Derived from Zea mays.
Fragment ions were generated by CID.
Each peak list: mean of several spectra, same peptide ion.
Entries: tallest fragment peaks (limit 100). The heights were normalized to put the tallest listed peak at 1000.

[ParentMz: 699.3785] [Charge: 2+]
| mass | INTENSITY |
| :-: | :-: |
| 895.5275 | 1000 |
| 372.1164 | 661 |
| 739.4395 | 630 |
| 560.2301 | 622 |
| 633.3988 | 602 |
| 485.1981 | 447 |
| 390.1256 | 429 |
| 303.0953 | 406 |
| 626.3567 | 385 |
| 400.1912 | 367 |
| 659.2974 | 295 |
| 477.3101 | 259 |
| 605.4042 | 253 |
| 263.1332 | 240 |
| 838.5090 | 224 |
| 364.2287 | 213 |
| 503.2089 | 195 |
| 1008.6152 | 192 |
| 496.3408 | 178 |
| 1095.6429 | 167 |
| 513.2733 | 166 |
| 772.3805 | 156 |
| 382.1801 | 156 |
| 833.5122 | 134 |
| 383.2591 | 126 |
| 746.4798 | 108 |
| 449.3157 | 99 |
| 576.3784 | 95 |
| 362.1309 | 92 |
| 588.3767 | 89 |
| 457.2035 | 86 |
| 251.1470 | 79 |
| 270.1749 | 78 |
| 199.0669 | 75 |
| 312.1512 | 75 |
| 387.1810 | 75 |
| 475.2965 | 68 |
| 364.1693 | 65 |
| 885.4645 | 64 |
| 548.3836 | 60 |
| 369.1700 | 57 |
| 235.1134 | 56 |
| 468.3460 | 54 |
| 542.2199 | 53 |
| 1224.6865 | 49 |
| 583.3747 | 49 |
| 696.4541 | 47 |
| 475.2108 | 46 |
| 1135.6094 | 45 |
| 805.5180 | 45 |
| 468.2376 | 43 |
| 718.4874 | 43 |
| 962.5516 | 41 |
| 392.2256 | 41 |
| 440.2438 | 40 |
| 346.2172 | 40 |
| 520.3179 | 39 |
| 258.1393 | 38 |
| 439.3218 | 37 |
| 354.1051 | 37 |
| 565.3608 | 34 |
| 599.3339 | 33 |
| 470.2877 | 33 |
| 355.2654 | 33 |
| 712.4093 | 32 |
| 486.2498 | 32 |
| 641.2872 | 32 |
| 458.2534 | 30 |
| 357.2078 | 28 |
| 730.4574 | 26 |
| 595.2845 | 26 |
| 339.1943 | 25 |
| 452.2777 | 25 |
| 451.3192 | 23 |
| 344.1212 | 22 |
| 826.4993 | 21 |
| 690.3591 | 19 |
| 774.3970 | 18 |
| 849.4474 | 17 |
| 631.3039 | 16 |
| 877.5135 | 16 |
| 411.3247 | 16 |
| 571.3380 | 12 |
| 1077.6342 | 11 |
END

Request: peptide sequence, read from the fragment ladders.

Neutral precursor mass: 1396.742 Da, from m/z 699.3785 at charge 2+.

y ladder (C-terminus first), start = water + proton (19.018):
y2 263.1332: +244.1154 = tentatively F + P, or L/I + M, order unknown
y3 400.1912: +137.0580 = H
y4 513.2733: +113.0821 = L/I
y5 626.3567: +113.0834 = L/I
y6 739.4395: +113.0828 = L/I
y7 838.5090: +99.0695 = V
y8 895.5275: +57.0185 = G
y9 1008.6152: +113.0877 = L/I
y10 1095.6429: +87.0277 = S
y11 1224.6865: +129.0436 = E
Subtract the last y ion from the whole peptide (MH+): 173.06 = M with the terminal +42.01

The b ions, taken from the N-terminus, build up from a proton (1.007):
b 303.0953: +302.0880 = a gap that this step does not resolve
b 390.1256: +87.0303 = S
b 503.2089: +113.0833 = L/I
b 560.2301: +57.0212 = G
b 659.2974: +99.0673 = V
b 772.3805: +113.0831 = L/I
b 885.4645: +113.0840 = L/I
b 1135.6094: +250.1449 = tentatively H + L/I, order unknown
The whole peptide (MH+ - H2O) lies 244.13 above the last b ion, matching tentatively F + P, or L/I + M, order unknown

These singly charged ions give only part of the sequence: [+42.0106]-MESLGVLLLH{244.1154}. Leu and Ile weigh the same, so both are written L.

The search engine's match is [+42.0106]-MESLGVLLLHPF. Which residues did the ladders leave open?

The gap of 244.1154 is PF, calculated 244.121.
Total: 1396.742 Da calculated, 1396.742 Da from the precursor.

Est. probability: 0.99
Peak annotations: y8 (895.53), b3-H2O (372.12), y6 (739.44), b5 (560.23), b4-H2O (485.20), b3 (390.13), b2 (303.10), y5 (626.36), y3 (400.19), b6 (659.30), int LLLH (477.31), y2 (263.13), y7 (838.51), int LLH (364.23), b4 (503.21), y9 (1008.62), y10 (1095.64), y4 (513.27), b7 (772.38), y3-H2O (382.18), int LGVL (383.26), a3 (362.13), int LH (251.15), int LGV (270.17), int ESLG (387.18), b8 (885.46), int HP (235.11), b5-H2O (542.22), y11 (1224.69), a4 (475.21), b10 (1135.61), int SLG (258.14), int VLLL (439.32), b6-H2O (641.29), int SLGV (357.21), prec-H2O^2 (690.36), a6 (631.30), y10-H2O (1077.63)